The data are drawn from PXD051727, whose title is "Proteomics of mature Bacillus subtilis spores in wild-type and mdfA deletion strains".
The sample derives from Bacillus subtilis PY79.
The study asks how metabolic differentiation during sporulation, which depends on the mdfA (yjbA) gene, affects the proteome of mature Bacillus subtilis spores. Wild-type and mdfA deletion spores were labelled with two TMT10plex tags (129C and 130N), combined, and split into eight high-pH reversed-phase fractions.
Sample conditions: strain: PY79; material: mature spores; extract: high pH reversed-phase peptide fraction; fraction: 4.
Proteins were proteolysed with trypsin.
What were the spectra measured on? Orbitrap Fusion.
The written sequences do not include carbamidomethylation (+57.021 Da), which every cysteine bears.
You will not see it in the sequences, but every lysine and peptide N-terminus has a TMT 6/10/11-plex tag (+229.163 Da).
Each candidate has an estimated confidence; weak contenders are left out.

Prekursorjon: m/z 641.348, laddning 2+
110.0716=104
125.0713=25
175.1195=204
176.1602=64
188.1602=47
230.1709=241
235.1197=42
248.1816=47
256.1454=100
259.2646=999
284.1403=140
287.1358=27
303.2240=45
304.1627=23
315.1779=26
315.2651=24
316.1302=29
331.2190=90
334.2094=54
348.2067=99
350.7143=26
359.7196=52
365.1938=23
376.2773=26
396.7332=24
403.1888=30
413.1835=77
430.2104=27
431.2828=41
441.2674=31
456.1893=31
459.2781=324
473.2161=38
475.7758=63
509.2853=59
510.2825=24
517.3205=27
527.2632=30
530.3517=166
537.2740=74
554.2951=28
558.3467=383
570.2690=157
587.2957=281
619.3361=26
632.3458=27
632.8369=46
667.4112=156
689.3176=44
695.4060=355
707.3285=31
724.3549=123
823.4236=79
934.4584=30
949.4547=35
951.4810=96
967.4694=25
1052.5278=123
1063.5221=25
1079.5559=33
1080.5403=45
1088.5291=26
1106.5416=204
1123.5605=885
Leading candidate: TQVHPWER 99%
Modifications: only the fixed ones; Calculated mass: 1280.6829 Da; Matched intensity: 53%; Cleavages seen: 7 of 7; Protein match: Glutamine synthetase (glnA, P12425); Residues: 430-437; Observed mass: 1280.681 Da
Fragment ions: 110.0716 Imm-H; 175.1195 y1; 230.1709 intact tag; 235.1197 int. HP; 256.1454 int. PW-28; 284.1403 int. PW; 287.1358 y2-17; 303.2240 a1; 304.1627 y2; 316.1302 int. WE; 331.2190 b1; 348.2067 b4^2; 365.1938 int. QVH; 396.7332 b5^2; 413.1835 int. PWE; 431.2828 a2; 441.2674 b2-18; 459.2781 b2; 473.2161 y3-17; 530.3517 a3; 554.2951 b7^2; 558.3467 b3; 570.2690 y4-17; 587.2957 y4; 632.3458 p-18^2; 632.8369 p-17^2; 667.4112 a4; 695.4060 b4; 707.3285 y5-17; 724.3549 y5; 823.4236 y6; 934.4584 y7-17; 951.4810 y7